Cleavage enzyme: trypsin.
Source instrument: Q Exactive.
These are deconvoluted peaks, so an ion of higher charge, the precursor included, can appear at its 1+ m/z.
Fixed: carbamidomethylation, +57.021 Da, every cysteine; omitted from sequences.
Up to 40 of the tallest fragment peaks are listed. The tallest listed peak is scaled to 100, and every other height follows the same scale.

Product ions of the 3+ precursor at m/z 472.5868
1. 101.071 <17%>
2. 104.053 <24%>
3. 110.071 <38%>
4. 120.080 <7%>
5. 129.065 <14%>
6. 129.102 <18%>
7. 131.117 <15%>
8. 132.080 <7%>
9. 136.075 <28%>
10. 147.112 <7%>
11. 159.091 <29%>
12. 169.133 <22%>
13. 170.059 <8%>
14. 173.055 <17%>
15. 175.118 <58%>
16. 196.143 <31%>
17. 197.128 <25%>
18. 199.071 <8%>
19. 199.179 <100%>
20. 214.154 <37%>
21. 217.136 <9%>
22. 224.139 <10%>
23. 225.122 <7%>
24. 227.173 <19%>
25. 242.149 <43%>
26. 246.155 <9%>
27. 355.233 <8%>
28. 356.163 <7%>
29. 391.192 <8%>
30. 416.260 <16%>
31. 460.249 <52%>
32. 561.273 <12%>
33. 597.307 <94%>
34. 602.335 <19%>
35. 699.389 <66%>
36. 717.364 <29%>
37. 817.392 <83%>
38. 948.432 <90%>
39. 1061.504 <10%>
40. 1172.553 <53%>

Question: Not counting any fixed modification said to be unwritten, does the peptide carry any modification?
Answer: The answer is no.

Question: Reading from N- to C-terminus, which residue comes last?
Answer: Arginine, i.e. R.

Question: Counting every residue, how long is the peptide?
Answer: 12 residues long.

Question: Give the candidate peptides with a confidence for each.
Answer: ILQIMGYHGLDR
Match probability: 99%

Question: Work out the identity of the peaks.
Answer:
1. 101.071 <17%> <immonium Q>
2. 104.053 <24%> <immonium M>
3. 110.071 <38%> <immonium H>
4. 120.080 <7%> <unassigned>
5. 129.065 <14%> <unassigned>
6. 129.102 <18%> <unassigned>
7. 131.117 <15%> <unassigned>
8. 132.080 <7%> <unassigned>
9. 136.075 <28%> <immonium Y>
10. 147.112 <7%> <unassigned>
11. 159.091 <29%> <unassigned>
12. 169.133 <22%> <unassigned>
13. 170.059 <8%> <unassigned>
14. 173.055 <17%> <unassigned>
15. 175.118 <58%> <y1>
16. 196.143 <31%> <unassigned>
17. 197.128 <25%> <unassigned>
18. 199.071 <8%> <unassigned>
19. 199.179 <100%> <a2>
20. 214.154 <37%> <int LQ-CO>
21. 217.136 <9%> <unassigned>
22. 224.139 <10%> <unassigned>
23. 225.122 <7%> <unassigned>
24. 227.173 <19%> <b2>
25. 242.149 <43%> <int LQ>
26. 246.155 <9%> <unassigned>
27. 355.233 <8%> <b3>
28. 356.163 <7%> <unassigned>
29. 391.192 <8%> <unassigned>
30. 416.260 <16%> <unassigned>
31. 460.249 <52%> <y4>
32. 561.273 <12%> <unassigned>
33. 597.307 <94%> <y5>
34. 602.335 <19%> <unassigned>
35. 699.389 <66%> <unassigned>
36. 717.364 <29%> <unassigned>
37. 817.392 <83%> <y7>
38. 948.432 <90%> <y8>
39. 1061.504 <10%> <y9>
40. 1172.553 <53%> <y10-NH3>

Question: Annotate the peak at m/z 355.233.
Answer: The peak at m/z 355.233 is assigned to b3, which represents the first 3 residues (ILQ), charge 1+.

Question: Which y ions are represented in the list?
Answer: y1, y4, y5, y7, y8 and y9.

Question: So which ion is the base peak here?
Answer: The ion observed at m/z 199.179 is a2. It represents the first 2 residues (IL), charge 1+, minus CO.